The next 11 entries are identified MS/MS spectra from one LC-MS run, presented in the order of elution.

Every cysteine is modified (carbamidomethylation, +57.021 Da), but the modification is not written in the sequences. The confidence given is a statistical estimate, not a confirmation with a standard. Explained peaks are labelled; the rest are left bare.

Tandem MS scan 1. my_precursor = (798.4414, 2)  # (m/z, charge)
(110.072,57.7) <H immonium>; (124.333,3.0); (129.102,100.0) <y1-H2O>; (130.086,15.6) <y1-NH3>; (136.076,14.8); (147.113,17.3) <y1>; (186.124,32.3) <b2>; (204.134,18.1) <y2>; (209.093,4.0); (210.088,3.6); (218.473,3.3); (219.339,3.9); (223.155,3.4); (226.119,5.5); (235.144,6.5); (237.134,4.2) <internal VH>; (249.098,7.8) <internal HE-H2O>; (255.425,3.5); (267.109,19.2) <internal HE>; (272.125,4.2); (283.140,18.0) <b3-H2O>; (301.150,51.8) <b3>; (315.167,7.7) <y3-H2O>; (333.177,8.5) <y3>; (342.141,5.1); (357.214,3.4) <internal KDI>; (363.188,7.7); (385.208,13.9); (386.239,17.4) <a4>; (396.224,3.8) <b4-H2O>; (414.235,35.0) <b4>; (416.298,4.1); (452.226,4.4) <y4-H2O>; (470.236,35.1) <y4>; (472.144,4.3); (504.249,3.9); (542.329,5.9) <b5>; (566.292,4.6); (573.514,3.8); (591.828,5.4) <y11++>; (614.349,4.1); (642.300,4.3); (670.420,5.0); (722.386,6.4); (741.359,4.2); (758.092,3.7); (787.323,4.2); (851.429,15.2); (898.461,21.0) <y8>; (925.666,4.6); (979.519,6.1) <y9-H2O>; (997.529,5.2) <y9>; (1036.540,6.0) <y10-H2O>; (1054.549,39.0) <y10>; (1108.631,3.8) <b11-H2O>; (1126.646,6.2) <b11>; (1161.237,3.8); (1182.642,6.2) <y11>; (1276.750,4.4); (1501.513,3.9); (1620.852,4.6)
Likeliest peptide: GKDIKGVSEIVHEGK (confident, 99%)
Intensity explained: 77%

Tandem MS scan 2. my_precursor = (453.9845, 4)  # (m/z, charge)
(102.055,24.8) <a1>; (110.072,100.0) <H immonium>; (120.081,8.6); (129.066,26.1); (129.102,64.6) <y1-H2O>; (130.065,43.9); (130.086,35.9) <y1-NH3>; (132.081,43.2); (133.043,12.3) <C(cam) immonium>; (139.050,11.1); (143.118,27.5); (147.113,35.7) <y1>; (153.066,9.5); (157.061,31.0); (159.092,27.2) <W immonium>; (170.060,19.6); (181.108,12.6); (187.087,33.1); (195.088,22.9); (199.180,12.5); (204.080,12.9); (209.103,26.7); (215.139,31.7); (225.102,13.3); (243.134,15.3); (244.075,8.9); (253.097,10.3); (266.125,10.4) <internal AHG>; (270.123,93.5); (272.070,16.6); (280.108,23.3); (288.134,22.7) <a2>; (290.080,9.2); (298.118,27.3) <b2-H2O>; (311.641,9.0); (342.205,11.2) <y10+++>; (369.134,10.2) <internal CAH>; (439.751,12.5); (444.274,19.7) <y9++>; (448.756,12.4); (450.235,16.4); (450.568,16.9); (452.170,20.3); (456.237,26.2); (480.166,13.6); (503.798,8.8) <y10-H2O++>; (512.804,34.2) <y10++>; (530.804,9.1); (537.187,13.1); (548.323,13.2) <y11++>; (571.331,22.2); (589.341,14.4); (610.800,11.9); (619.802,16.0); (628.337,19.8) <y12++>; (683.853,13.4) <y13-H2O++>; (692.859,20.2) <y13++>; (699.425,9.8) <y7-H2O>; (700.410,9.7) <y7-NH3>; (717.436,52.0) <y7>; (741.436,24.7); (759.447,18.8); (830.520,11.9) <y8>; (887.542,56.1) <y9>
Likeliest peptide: EWIECAHGIGGTRAKK (confident, 99%)
Intensity explained: 44%

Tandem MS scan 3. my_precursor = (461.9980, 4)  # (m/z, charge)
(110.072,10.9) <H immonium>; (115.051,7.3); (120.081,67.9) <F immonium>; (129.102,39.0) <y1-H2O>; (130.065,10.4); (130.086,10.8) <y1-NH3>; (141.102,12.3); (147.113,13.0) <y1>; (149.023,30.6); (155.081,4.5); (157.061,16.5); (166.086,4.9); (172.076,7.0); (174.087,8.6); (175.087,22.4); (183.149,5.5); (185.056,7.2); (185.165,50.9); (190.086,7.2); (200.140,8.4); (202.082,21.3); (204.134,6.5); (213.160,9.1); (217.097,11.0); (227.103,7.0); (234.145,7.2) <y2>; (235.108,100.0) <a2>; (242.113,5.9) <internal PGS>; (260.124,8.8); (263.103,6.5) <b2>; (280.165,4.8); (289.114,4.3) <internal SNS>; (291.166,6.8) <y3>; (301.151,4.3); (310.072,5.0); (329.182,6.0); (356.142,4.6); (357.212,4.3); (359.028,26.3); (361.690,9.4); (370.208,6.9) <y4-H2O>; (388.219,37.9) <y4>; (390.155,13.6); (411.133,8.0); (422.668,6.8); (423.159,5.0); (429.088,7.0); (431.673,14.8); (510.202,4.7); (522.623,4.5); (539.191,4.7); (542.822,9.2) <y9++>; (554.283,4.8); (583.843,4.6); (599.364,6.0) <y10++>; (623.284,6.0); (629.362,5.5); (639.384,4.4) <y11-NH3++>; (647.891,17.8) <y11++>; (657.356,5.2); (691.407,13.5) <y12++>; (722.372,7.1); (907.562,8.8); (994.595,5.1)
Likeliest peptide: DFSNSPLHRFKKPGSK (confident, 99%)
Intensity explained: 45%

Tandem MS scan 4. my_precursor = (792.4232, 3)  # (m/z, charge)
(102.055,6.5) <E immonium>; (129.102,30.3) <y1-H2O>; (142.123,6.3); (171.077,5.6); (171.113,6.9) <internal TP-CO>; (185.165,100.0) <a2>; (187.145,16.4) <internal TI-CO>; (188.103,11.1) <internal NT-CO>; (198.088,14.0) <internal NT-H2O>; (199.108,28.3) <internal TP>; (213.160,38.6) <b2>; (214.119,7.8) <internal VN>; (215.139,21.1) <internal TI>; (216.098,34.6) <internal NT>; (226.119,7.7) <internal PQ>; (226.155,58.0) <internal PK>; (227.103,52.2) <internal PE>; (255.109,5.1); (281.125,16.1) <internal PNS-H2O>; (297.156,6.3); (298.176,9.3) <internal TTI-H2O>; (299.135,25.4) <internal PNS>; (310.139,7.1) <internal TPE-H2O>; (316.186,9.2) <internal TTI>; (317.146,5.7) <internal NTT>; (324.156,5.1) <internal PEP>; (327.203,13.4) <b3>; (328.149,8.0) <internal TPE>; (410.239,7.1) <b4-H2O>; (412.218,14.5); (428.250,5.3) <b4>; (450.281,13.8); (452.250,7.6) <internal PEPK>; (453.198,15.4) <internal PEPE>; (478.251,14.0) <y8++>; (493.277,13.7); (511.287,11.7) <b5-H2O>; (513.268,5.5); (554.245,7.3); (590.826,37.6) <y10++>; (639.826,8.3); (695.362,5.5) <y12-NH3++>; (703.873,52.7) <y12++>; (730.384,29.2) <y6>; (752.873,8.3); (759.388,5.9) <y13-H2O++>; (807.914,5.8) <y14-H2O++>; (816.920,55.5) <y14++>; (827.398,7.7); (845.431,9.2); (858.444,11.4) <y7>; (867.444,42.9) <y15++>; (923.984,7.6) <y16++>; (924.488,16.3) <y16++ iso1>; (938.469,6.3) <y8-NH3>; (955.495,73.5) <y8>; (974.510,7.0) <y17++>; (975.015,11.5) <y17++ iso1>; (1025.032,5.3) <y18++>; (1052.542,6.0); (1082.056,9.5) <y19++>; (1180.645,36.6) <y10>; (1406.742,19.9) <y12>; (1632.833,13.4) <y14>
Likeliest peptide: LVNTTITPEPEPKPQPNSREK (confident, 99%)
Intensity explained: 90%

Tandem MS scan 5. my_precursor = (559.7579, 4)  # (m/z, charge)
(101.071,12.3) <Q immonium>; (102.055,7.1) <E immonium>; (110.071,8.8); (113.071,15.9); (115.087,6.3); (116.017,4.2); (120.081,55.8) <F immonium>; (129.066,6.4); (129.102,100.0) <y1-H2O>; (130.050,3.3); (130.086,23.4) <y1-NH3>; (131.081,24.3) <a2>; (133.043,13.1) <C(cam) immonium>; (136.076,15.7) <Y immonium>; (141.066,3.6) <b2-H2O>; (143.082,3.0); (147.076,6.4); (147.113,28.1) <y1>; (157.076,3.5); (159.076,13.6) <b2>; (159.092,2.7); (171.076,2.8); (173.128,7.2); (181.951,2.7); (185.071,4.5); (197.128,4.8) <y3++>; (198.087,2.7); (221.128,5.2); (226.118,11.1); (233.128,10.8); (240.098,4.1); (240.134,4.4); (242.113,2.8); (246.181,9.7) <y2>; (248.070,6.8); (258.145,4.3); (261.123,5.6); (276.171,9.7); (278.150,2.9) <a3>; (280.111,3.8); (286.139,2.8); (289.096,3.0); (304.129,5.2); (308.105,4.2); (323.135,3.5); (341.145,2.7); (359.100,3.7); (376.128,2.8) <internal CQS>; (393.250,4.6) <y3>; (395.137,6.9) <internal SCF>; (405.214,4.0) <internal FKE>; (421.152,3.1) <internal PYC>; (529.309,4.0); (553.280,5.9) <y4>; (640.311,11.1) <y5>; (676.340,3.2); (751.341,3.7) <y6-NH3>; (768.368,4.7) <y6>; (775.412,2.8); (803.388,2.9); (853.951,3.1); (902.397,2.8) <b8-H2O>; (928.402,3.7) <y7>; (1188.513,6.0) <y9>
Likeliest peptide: GTFKEQNDKPYCQSCFVK (confident, 99%)
Intensity explained: 66%

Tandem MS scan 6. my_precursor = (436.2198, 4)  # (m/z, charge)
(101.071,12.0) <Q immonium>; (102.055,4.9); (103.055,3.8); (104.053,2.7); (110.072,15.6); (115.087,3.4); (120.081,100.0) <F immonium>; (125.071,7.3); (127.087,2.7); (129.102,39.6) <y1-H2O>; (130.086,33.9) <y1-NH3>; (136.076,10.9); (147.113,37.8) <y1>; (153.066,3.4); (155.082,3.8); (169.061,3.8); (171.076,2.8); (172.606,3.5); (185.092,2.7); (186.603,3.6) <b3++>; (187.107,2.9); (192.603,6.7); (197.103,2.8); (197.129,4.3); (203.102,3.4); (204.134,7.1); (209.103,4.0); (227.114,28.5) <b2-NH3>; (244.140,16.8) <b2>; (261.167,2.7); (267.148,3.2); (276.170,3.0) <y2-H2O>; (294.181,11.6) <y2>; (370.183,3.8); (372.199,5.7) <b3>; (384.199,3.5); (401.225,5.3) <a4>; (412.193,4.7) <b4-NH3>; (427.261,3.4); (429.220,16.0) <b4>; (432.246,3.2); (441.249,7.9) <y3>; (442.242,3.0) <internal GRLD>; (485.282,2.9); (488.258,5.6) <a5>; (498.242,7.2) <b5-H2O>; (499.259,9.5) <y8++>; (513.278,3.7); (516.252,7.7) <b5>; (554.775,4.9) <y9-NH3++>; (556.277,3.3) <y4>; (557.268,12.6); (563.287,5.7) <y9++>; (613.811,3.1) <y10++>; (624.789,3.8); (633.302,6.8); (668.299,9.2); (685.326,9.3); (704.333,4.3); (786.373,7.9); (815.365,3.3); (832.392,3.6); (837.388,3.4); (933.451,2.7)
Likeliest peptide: SRQGSTQGRLDDFFK (confident, 99%)
Intensity explained: 66%

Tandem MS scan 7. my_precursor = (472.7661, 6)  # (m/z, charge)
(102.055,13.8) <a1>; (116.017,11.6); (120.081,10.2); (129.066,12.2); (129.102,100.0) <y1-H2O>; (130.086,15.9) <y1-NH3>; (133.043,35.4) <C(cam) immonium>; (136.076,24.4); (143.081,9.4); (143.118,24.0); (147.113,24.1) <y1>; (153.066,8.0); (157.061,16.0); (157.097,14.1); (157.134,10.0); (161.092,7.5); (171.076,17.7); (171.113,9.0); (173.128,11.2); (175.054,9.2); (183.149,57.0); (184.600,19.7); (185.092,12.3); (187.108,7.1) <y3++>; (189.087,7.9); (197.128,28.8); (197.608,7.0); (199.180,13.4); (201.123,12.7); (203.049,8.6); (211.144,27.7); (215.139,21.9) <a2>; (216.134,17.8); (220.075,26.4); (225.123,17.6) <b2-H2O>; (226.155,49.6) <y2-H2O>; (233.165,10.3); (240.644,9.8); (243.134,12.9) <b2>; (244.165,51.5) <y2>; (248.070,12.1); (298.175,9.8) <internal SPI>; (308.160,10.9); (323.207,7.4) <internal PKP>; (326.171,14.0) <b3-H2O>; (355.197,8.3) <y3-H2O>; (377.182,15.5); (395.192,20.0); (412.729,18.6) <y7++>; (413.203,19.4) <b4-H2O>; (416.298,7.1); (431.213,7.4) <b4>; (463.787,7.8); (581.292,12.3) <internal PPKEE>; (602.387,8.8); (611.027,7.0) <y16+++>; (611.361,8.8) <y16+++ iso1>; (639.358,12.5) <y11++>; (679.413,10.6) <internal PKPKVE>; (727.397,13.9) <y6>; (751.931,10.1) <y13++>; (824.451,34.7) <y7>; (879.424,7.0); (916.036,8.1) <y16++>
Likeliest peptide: ELTSICSPIISKPKPKVEPPKEEPK (fairly confident, 90%)
Intensity explained: 50%

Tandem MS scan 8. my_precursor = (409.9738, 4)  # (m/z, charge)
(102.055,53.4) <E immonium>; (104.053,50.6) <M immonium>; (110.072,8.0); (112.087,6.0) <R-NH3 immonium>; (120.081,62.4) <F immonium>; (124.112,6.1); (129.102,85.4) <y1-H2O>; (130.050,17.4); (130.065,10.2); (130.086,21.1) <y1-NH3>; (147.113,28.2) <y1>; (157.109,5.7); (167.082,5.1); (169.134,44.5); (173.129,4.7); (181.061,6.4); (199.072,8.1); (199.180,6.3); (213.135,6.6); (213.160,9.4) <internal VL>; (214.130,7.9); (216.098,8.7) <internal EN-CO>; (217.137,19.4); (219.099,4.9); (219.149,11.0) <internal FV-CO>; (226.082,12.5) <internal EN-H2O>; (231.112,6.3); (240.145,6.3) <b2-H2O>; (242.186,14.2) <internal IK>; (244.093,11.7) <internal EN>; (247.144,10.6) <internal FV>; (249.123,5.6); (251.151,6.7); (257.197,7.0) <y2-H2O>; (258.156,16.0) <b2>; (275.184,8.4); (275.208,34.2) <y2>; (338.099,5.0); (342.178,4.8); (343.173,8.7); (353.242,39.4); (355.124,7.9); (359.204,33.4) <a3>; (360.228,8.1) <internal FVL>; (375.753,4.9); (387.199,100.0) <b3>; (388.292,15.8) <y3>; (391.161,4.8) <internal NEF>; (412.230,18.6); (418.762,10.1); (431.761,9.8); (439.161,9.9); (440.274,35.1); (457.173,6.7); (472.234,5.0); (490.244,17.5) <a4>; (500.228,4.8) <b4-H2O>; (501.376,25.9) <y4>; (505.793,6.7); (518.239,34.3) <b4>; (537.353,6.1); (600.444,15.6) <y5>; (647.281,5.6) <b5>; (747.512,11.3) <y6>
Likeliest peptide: RTEMENEFVLIKK (confident, 99%)
Intensity explained: 66%

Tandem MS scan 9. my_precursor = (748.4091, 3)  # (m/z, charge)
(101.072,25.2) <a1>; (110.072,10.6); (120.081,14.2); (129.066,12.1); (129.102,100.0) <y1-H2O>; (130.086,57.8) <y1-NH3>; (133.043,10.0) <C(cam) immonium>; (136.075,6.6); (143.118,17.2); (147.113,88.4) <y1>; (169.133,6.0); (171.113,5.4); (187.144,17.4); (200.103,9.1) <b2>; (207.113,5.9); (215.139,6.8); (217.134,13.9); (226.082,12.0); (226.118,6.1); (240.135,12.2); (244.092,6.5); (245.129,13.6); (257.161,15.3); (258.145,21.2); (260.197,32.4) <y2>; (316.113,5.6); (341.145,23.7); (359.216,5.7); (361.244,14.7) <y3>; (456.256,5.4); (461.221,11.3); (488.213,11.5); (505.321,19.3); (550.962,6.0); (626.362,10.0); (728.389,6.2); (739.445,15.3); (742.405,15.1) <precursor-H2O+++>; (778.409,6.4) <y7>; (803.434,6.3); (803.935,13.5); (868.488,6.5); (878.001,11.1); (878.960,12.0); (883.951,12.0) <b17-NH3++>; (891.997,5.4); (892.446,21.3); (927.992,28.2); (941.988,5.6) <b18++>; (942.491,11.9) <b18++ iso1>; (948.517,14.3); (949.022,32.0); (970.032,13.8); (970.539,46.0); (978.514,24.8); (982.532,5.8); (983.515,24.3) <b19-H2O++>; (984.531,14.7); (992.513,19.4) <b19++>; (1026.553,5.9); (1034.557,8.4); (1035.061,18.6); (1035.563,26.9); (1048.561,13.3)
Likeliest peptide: QALGRACGVSRPVIACSVTIK (fairly confident, 90%)
Intensity explained: 40%

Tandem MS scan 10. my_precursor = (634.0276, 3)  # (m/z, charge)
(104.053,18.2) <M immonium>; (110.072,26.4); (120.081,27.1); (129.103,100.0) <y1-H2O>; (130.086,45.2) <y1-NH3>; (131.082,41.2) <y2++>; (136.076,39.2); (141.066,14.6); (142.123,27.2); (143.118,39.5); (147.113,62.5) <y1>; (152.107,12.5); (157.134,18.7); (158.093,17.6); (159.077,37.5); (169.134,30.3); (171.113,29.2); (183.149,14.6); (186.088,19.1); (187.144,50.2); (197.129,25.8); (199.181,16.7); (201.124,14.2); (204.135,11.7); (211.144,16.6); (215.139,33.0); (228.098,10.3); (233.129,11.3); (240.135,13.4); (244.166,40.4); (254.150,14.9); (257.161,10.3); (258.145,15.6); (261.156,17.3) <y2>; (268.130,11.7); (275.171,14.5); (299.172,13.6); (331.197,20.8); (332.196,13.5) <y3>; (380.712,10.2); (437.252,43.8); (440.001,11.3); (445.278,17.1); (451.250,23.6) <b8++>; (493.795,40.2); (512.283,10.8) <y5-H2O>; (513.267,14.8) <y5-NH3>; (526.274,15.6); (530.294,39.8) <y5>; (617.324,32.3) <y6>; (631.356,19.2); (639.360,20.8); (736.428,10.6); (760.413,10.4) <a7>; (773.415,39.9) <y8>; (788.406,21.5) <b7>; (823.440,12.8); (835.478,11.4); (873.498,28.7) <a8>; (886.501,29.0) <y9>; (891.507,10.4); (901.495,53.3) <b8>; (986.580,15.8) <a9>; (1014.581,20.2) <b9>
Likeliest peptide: MTKREAALILGVSPTANK (confident, 99%)
Intensity explained: 41%

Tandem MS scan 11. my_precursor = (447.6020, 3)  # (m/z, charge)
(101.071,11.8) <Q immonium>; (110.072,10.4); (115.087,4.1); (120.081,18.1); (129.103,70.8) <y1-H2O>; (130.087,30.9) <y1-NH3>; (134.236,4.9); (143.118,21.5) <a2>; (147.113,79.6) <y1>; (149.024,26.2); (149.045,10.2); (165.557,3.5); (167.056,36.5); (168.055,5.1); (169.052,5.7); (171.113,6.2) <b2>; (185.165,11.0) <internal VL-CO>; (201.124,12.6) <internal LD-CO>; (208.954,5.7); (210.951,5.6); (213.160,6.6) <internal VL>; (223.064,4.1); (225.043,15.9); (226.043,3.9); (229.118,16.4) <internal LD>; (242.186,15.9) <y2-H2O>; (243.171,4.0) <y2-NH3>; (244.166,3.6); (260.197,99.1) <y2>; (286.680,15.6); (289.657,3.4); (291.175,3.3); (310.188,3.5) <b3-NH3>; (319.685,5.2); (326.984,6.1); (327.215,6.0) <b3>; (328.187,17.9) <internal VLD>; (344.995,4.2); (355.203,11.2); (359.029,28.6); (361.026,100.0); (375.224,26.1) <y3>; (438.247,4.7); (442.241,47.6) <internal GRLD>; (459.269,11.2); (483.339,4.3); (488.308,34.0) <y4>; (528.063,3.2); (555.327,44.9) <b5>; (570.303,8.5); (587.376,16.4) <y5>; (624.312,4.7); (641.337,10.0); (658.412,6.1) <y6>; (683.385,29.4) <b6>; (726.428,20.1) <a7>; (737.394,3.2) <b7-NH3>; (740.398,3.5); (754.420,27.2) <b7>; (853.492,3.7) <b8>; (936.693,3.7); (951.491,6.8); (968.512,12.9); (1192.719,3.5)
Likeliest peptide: LGRLDQAVLDLK (confident, 99%)
Intensity explained: 62%

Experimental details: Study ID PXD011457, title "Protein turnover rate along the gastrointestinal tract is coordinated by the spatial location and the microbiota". The sample was obtained from Mus musculus. Conditions of this sample: fraction: SAX fraction pH 11. Digest: trypsin. Fragmentation technique: HCD.